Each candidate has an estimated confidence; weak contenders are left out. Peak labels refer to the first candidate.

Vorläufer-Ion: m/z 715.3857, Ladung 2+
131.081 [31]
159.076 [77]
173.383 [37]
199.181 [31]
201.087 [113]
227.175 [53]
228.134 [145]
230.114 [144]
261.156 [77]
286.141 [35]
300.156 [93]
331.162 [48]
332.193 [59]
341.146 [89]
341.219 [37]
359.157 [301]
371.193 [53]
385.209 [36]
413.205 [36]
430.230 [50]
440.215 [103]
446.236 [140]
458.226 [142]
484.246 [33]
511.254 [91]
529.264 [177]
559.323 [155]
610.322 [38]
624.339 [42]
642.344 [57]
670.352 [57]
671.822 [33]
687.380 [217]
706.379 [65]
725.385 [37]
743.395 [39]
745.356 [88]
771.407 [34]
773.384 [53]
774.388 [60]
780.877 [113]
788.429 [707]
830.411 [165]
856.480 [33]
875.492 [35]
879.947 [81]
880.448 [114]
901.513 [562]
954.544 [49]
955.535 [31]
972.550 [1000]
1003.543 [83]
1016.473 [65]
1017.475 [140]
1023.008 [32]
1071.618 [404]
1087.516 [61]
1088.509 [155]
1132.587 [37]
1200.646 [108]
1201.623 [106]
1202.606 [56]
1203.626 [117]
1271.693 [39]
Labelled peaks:
- 131.081: a2
- 159.076: b2
- 201.087: internal-AE
- 228.134: internal-LN
- 230.114: b3
- 261.156: y3
- 300.156: internal-AEV
- 331.162: a4
- 332.193: y4
- 341.146: b4-H2O
- 359.157: b4
- 371.193: internal-AAEV
- 430.230: a5
- 440.215: b5-H2O
- 446.236: y5
- 458.226: b5
- 511.254: b6-H2O
- 529.264: b6
- 559.323: y6
- 624.339: b7-H2O
- 642.344: b7
- 670.352: y7-NH3
- 687.380: y7
- 706.379: precursor-H2O++
- 725.385: b8-H2O
- 743.395: b8
- 771.407: y8-NH3
- 788.429: y8
- 901.513: y9
- 954.544: y10-H2O
- 972.550: y10
- 1071.618: y11
- 1271.693: y13
First choice: SAAEVALTQLNAGGK
Posterior probability: 0.99
Close rivals: none
PTMs: none
Calculated monoisotopic mass: 1428.7573 Da
Precursor error: -0.3 ppm
Share of listed intensity explained: 72%
Protein match: DNA topoisomerase (ATP-hydrolyzing) (gyrBR, A0A0D8FW09)
Residues: 93-107
Taxon: Ferrimicrobium acidiphilum
Order not shown by the fragments: S1-A2, G13-K15

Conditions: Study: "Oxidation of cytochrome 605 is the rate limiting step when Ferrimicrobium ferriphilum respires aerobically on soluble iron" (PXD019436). Species sampled: Ferrimicrobium acidiphilum DSM 19497. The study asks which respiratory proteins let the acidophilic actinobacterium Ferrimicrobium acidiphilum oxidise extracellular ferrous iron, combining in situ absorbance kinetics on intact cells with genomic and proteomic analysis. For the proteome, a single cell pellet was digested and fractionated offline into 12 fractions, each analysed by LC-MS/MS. The sample: strain: DSM 19497; material: cells. Proteins were proteolysed with trypsin. How were the spectra acquired? On Orbitrap Fusion, using HCD.